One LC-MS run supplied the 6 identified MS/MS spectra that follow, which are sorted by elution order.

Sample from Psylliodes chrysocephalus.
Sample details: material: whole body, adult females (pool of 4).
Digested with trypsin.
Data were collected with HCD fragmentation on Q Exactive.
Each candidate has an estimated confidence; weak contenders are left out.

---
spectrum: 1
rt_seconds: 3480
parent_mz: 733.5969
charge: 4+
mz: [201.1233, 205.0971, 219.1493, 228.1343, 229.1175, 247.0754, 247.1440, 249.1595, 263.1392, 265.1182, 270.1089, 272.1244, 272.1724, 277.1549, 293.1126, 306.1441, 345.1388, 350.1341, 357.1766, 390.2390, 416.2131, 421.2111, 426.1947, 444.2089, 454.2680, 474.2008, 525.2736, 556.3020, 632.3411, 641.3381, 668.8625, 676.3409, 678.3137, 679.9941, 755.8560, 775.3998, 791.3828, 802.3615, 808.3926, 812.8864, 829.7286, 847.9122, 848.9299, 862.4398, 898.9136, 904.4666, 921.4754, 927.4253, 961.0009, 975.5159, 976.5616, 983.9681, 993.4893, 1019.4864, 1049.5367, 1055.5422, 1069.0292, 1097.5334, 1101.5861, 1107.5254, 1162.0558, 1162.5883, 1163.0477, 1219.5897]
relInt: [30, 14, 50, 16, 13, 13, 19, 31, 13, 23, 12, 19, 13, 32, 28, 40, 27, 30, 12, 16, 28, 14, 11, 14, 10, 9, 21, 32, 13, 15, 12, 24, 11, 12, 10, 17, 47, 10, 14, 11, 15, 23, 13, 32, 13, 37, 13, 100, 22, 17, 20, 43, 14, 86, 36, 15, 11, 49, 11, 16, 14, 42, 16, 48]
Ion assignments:
228.1343: int GVA
270.1089: b3-H2O
272.1244: int DGV
345.1388: b4
350.1341: int YEG
357.1766: int EGVA
416.2131: a5
426.1947: b5-H2O
444.2089: b5
556.3020: y4
679.9941: y18 3+
802.3615: y6
812.8864: b16 2+
898.9136: y15 2+
927.4253: y16 2+
983.9681: y17 2+
1019.4864: y18 2+
1069.0292: y19 2+
1097.5334: y20 2+
1162.0558: y21 2+
Top hit: ATDGVYEGVAIGGDRYPGTTFMDHIMR at M+2 90%
Share of listed intensity explained: 37%
Species: Psylliodes chrysocephalus

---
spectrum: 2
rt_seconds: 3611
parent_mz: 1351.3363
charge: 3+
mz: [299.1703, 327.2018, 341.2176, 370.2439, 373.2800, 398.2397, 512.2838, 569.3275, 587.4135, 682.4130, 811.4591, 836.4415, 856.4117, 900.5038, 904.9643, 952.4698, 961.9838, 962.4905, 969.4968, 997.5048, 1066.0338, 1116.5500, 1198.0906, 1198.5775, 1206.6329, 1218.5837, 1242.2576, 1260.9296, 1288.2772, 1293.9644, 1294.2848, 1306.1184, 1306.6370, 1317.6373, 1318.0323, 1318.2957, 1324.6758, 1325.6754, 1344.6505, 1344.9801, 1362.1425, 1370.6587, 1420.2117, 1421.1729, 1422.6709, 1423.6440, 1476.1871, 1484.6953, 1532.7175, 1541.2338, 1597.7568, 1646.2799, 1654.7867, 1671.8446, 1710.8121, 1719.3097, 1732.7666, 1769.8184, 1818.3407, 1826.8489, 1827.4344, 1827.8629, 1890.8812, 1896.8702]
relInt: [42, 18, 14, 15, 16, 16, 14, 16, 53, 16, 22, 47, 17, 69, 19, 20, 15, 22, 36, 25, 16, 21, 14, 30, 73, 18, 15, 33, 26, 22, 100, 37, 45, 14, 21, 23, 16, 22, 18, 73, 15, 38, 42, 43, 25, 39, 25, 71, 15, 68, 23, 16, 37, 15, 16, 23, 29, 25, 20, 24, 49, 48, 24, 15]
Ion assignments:
299.1703: int AVGA
327.2018: b4
341.2176: int NLI
370.2439: a5
373.2800: y3
398.2397: b5
512.2838: b6
587.4135: y5
836.4415: y15 2+
856.4117: b9
904.9643: y16 2+
952.4698: b10-NH3
961.9838: y17 2+
962.4905: y17 2+ iso1
969.4968: b10
997.5048: y18 2+
1066.0338: y19 2+
1116.5500: y20 2+
1198.0906: y21 2+
1206.6329: y11
1260.9296: y34 3+
1293.9644: y35 3+
1306.1184: y23 2+
1317.6373: y36 3+
1344.6505: prec-H2O 3+
1344.9801: prec-NH3 3+
1362.1425: y24-NH3 2+
1370.6587: y24 2+
1420.2117: y25 2+
1422.6709: b26 2+
1476.1871: y26-NH3 2+
1484.6953: y26 2+
1532.7175: y27-NH3 2+
1541.2338: y27 2+
1646.2799: y29-NH3 2+
1654.7867: y29 2+
1671.8446: y15
1710.8121: y30-NH3 2+
1719.3097: y30 2+
1818.3407: y32-NH3 2+
1826.8489: y32 2+
1890.8812: y34 2+
Top hit: VAVGANTENLIEVESEYTHANHPRPDGFGENDLTLLK at M+2 99%
Share of listed intensity explained: 63%
Species: Psylliodes chrysocephalus

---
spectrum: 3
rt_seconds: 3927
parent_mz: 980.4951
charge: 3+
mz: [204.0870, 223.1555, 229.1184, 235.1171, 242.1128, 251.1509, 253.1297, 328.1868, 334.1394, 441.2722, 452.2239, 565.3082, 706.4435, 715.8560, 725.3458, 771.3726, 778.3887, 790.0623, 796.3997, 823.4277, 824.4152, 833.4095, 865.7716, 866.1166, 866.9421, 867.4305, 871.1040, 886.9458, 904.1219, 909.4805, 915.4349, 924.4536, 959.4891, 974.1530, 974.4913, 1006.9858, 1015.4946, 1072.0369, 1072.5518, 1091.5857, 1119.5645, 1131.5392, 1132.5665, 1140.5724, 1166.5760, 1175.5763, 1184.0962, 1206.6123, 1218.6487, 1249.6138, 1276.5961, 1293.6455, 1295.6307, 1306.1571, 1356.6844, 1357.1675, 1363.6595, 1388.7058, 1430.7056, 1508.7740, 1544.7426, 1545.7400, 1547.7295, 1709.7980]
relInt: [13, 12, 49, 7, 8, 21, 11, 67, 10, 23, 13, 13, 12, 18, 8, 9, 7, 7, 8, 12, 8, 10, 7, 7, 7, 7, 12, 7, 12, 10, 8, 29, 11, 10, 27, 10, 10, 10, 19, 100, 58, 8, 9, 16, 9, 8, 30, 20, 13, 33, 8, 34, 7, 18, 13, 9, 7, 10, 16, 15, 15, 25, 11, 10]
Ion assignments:
223.1555: int HL-CO
229.1184: b2
251.1509: int HL
328.1868: b3
441.2722: b4
452.2239: y3
565.3082: y4
715.8560: y12 2+
771.3726: y13-NH3 2+
778.3887: b7-H2O
796.3997: b7
823.4277: b14 2+
866.9421: b15 2+
871.1040: y22 3+
886.9458: y15 2+
904.1219: y23 3+
909.4805: b8
915.4349: b16-H2O 2+
924.4536: b16 2+
974.1530: prec-H2O 3+
974.4913: prec-NH3 3+
1006.9858: y17-NH3 2+
1015.4946: y17 2+
1072.0369: y18 2+
1091.5857: y9
1140.5724: y19 2+
1166.5760: b10
1175.5763: y20-NH3 2+
1184.0962: y20 2+
1206.6123: y10
1249.6138: y21 2+
1276.5961: y11-NH3
1293.6455: y11
1306.1571: y22 2+
1430.7056: y12
1508.7740: b13
Top hit: DLVLMSHLQETIQHSDPSTQILYNR at M+1 99%
Share of listed intensity explained: 68%
Species: Psylliodes chrysocephalus

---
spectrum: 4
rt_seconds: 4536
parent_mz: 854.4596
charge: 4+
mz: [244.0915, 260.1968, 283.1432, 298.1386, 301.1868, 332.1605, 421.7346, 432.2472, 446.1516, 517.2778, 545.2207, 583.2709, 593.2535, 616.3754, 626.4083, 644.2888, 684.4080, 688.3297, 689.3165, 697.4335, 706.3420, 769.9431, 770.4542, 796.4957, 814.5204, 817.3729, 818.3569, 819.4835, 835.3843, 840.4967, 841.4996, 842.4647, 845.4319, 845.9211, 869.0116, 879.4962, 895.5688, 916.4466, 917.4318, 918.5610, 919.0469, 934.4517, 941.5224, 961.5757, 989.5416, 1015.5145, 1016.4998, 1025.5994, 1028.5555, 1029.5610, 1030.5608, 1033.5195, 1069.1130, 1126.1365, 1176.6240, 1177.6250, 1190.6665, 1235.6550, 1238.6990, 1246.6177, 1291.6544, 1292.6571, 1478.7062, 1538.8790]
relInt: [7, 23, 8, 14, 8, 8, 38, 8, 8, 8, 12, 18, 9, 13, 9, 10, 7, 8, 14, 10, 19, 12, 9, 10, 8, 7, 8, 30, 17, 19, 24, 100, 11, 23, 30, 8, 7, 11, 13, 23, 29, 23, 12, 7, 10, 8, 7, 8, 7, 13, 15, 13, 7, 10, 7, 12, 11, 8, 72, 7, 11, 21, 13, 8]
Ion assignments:
244.0915: int EN
260.1968: y2
298.1386: int PEA
301.1868: int ATK
332.1605: b3-H2O
421.7346: y8 2+
432.2472: y4
446.1516: int ENSD
583.2709: int PEALGD
593.2535: b5
616.3754: y6
688.3297: b6-H2O
689.3165: b6-NH3
706.3420: b6
769.9431: y15 2+
817.3729: b7-H2O
818.3569: b7-NH3
819.4835: y16 2+
835.3843: b7
842.4647: y8
869.0116: y17 2+
916.4466: b8-H2O
917.4318: b8-NH3
934.4517: b8
941.5224: y9
1015.5145: b9-H2O
1016.4998: b9-NH3
1025.5994: y20 2+
1033.5195: b9
1069.1130: y21 2+
1126.1365: y22 2+
1190.6665: y23 2+
1238.6990: y12
1538.8790: y15
Top hit: TTFENIEVVENSDVVVVATKPSIVPEALGDIK at M+2 99%
Share of listed intensity explained: 62%
Species: Psylliodes chrysocephalus

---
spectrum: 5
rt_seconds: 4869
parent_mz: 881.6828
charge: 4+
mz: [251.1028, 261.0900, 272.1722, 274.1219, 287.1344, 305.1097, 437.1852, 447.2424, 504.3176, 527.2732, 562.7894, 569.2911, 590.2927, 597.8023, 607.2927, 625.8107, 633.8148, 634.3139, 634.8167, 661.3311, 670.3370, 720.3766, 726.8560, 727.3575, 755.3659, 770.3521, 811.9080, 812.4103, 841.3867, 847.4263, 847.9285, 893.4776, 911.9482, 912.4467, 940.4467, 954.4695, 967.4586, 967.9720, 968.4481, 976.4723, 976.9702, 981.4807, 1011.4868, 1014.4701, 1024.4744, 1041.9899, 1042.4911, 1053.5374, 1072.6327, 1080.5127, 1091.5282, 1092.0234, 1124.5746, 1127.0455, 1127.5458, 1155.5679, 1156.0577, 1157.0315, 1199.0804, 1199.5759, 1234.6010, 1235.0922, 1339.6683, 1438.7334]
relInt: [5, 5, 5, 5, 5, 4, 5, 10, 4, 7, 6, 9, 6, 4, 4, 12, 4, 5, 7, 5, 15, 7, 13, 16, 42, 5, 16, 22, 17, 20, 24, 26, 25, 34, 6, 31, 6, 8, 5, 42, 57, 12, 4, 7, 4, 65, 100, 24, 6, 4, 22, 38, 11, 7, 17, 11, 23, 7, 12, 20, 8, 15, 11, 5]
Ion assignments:
261.0900: int ME
287.1344: int ASGA
527.2732: b9 2+
562.7894: b10 2+
569.2911: y9 2+
625.8107: b12-H2O 2+
633.8148: y10 2+
634.3139: y10 2+ iso1
634.8167: b12 2+
661.3311: b13-H2O 2+
670.3370: b13 2+
726.8560: y11 2+
727.3575: y11 2+ iso1
755.3659: y12 2+
770.3521: b6
811.9080: y13 2+
812.4103: y13 2+ iso1
841.3867: b7
847.4263: y14 2+
847.9285: y14 2+ iso1
911.9482: y15 2+
912.4467: y15 2+ iso1
954.4695: b8
967.4586: y16-H2O 2+
976.4723: y16 2+
976.9702: y16 2+ iso1
981.4807: y8
1041.9899: y17 2+
1042.4911: y17 2+ iso1
1053.5374: b9
1091.5282: y18 2+
1092.0234: y18 2+ iso1
1124.5746: b10
1127.0455: y19 2+
1127.5458: y19 2+ iso1
1199.0804: y21 2+
1199.5759: y21 2+ iso1
1339.6683: b13
1438.7334: b14
Top hit: IDQFHEALVASGAVMEEALGWERPAYFVNDR at M+3 99%
Share of listed intensity explained: 80%
Species: Psylliodes chrysocephalus

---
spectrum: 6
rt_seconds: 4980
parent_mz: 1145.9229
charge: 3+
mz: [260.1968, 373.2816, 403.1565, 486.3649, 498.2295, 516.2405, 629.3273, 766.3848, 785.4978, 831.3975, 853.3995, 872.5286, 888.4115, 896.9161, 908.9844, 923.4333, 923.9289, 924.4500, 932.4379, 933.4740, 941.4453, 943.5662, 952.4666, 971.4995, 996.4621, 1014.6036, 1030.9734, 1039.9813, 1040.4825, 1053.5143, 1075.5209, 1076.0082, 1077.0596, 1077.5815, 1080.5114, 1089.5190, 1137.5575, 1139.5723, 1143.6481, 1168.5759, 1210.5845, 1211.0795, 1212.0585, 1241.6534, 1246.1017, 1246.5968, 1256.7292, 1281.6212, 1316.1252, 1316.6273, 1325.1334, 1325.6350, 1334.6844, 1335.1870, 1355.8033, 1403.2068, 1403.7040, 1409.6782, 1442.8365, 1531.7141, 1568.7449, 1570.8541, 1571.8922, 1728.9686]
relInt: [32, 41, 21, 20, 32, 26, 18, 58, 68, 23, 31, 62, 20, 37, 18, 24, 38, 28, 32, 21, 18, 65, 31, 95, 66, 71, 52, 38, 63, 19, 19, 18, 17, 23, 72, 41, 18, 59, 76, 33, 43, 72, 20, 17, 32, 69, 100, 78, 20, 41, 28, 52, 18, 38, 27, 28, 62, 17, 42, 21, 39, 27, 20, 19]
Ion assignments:
260.1968: y2
373.2816: y3
403.1565: b4
486.3649: y4
498.2295: b5-H2O
516.2405: b5
629.3273: b6
766.3848: b7
785.4978: y7
853.3995: b15 2+
872.5286: y8
888.4115: b16-NH3 2+
896.9161: b16 2+
923.4333: b17-H2O 2+
923.9289: b17-NH3 2+
932.4379: b17 2+
943.5662: y9
952.4666: b8
996.4621: b18 2+
1014.6036: y10
1030.9734: b19-H2O 2+
1039.9813: b19 2+
1040.4825: b19 2+ iso1
1053.5143: b9
1077.0596: y21 2+
1080.5114: b20-H2O 2+
1089.5190: b20 2+
1137.5575: b21-NH3 2+
1139.5723: prec-NH3 3+
1143.6481: y11
1210.5845: b22 2+
1211.0795: b22 2+ iso1
1241.6534: y24 2+
1246.1017: b23 2+
1246.5968: b23 2+ iso1
1256.7292: y12
1281.6212: b11
1316.1252: b25-H2O 2+
1316.6273: b25-NH3 2+
1325.1334: b25 2+
1325.6350: b25 2+ iso1
1334.6844: y25 2+
1335.1870: y25 2+ iso1
1355.8033: y13
1403.2068: y26 2+
1403.7040: y26 2+ iso1
1442.8365: y14
1568.7449: b14
1728.9686: y17
Top hit: NSNSLIHWTLDSAEHSAQSVLEAASPAMILLK at M+2 99%
Share of listed intensity explained: 84%
Species: Psylliodes chrysocephalus